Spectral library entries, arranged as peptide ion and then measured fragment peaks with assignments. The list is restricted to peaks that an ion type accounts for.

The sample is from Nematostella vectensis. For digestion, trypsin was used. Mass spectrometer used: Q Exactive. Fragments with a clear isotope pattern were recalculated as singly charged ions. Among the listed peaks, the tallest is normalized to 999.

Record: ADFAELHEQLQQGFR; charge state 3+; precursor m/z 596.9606
159.076	280	a2
175.119	246	y1
187.071	349	b2
507.267	316	y4
635.327	404	y5
748.409	280	y6
876.465	378	y7
1005.513	638	y8
1142.570	999	y9
1255.654	281	y10
1455.734	766	y12
1602.811	624	y13
Estimated confidence: 99%